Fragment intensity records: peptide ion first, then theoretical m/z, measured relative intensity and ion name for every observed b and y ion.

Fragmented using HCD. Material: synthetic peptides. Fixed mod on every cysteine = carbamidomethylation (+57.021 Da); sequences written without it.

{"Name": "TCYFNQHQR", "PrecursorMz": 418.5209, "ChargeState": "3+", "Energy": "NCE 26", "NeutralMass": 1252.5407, "data": [[496.738, 1.00, "y7^2"], [415.207, 0.40, "y6^2"], [576.754, 0.38, "y8^2"], [682.338, 0.19, "y5"], [262.086, 0.17, "b2"], [440.236, 0.13, "y3"], [341.673, 0.11, "y5^2"], [829.406, 0.10, "y6"], [303.178, 0.09, "y2"], [175.119, 0.07, "y1"], [568.295, 0.04, "y4"], [220.622, 0.02, "y3^2"]]}

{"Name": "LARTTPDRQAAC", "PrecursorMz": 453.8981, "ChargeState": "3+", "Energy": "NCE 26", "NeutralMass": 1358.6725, "data": [[591.323, 1.00, "b11^2"], [179.048, 0.42, "y1"], [555.804, 0.28, "b10^2"], [250.086, 0.07, "y2"], [520.286, 0.06, "b9^2"], [409.185, 0.05, "y7^2"], [817.362, 0.04, "y7"], [543.325, 0.04, "b5"], [456.257, 0.04, "b8^2"]]}

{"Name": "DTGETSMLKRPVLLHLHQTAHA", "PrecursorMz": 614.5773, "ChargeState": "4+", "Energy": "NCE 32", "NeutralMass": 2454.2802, "data": [[747.076, 1.00, "y20^3"], [685.054, 0.61, "y18^3"], [217.082, 0.42, "b2"], [651.372, 0.26, "y17^3"], [227.114, 0.23, "y2"], [728.069, 0.21, "y19^3"], [664.316, 0.19, "y6"], [622.361, 0.11, "y16^3"], [777.400, 0.10, "y7"], [332.662, 0.07, "y6^2"], [746.928, 0.07, "y13^2"], [200.103, 0.07, "y4^2"], [389.204, 0.06, "y7^2"], [578.681, 0.06, "y15^3"], [514.275, 0.06, "y9^2"], [527.257, 0.05, "y5"], [457.733, 0.05, "y8^2"], [274.103, 0.05, "b3"], [399.199, 0.04, "y4"]]}

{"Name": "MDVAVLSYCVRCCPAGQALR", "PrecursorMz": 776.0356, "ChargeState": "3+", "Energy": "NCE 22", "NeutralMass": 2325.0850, "data": [[905.929, 1.00, "y15^2"], [849.387, 0.72, "y14^2"], [990.982, 0.40, "y17^2"], [955.463, 0.34, "y16^2"], [417.180, 0.24, "b4"], [805.871, 0.20, "y13^2"], [346.143, 0.18, "b3"], [516.249, 0.16, "b5"], [247.075, 0.13, "b2"], [724.339, 0.10, "y12^2"], [1040.516, 0.10, "y18^2"], [1098.030, 0.09, "y19^2"], [644.324, 0.08, "y11^2"], [629.333, 0.07, "b6"], [175.119, 0.07, "y1"], [356.709, 0.03, "y7^2"]]}

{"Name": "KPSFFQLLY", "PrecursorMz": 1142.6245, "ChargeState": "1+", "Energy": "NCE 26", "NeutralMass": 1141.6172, "data": [[961.551, 1.00, "b8"], [848.466, 0.63, "b7"], [735.382, 0.24, "b6"], [607.324, 0.18, "b5"], [1014.529, 0.09, "y8"], [460.255, 0.06, "b4"], [830.445, 0.05, "y6"], [917.477, 0.04, "y7"], [226.155, 0.03, "b2"], [313.187, 0.01, "b3"], [683.376, 0.01, "y5"]]}